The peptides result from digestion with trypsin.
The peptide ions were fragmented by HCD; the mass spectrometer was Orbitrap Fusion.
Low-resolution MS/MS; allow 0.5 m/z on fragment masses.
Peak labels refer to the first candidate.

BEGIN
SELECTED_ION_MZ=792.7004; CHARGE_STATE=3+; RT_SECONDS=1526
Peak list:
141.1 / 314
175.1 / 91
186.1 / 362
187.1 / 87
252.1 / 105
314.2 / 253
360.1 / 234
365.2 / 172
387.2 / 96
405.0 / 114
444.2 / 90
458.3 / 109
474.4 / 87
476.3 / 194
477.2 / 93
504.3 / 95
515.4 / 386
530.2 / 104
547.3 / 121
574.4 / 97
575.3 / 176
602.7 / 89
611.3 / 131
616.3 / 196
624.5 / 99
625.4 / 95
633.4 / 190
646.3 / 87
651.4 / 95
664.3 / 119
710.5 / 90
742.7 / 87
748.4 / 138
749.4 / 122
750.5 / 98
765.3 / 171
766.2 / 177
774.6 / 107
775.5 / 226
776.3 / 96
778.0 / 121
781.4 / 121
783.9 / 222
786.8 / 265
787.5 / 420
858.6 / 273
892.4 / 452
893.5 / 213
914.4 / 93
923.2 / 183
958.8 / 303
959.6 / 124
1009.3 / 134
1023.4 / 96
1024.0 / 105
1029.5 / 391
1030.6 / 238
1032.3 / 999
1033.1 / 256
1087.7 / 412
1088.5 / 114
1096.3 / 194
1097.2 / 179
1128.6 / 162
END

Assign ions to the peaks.
* 1032.3 = y20^2+
* 892.4 = y9
* 1029.5 = y10
* 515.4 = y10^2+
* 186.1 = b1
* 958.8 = y19^2+
* 858.6 = y17^2+
* 786.8 = precursor-H2O^3+
* 314.2 = b2
* 1030.6 = y10 isotope
* 360.1 = y3
* 893.5 = y9 isotope
* 1096.3 = y21^2+
* 633.4 = y6
* 923.2 = y18^2+
* 765.3 = y15^2+
* 1128.6 = y11
* 748.4 = y7 or b6
* 1009.3 = b19^2+
* 458.3 = y4-NH3
* 574.4 = b10^2+
* 175.1 = y1

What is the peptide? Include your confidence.
(+57.02)-KQFAESVGENTVHGSDSADNAR, 90%

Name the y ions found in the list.
y1, y3, y6, y9, y10, y11, y15, y17, y18, y19, y20 and y21.

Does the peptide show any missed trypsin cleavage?
1 found, after K1.

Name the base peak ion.
Assignment for m/z 1032.3: y20^2+, i.e. the last 20 residues (FAESVGENTVHGSDSADNAR), charge 2+.